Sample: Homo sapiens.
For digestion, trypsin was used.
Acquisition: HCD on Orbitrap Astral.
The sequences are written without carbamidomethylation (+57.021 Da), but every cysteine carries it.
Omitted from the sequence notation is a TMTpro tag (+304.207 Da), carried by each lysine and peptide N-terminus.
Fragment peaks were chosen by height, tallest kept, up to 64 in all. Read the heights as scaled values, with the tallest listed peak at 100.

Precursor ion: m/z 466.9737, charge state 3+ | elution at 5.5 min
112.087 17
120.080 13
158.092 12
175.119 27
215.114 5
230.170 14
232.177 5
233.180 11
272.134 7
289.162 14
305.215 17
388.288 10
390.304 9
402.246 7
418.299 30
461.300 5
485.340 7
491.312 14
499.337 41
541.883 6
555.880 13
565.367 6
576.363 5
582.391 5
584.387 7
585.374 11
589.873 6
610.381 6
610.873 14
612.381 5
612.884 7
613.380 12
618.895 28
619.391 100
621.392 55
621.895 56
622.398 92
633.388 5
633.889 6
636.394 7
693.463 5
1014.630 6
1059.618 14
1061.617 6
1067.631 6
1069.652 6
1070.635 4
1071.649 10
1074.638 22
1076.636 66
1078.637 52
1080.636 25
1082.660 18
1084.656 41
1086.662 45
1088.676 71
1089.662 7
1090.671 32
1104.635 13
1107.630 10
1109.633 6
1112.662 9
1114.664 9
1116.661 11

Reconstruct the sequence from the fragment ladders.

Converting the precursor at m/z 466.9737 (3+) to neutral mass gives 1397.899 Da.

y ladder, starting at 19.018 for water plus a proton, read from the C-terminus:
y1 175.119: +156.101 = R
y? 289.162: +114.043 = possibly N, or G + G
y? 402.246: +113.084 = L/I
Last y ion to MH+: 996.66 = an unassigned stretch

The b series is read from the N-terminus and starts from a proton (1.007):
b1 418.299: +417.292 = L/I with the terminal +304.21
b2 565.367: +147.068 = F

From b 565.367, y 402.246 and the neutral mass: 432.30 = K(+304.21)

What the steps support is LFKL{114.043}R; they leave the rest open. Read L as L or I.

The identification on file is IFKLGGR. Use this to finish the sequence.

GG weighs 114.043, for the gap of 114.043.
The whole peptide comes to 1397.900 Da, against 1397.899 measured.

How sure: 0.99
Peak annotations: y1 (175.12) | y3 (289.16) | y4 (402.25) | y6²⁺ (491.31) | b1 (418.30) | b2 (565.37) | b3²⁺ (499.34) | b4²⁺ (555.88) | b5²⁺ (584.39) | y1-NH3 (158.09) | y2-NH3 (215.11) | y3-NH3 (272.13) | a1 (390.30) | prec-NH3³⁺ (461.30) | Imm-R-NH3 (112.09) | Imm-F (120.08) | intact tag (305.22)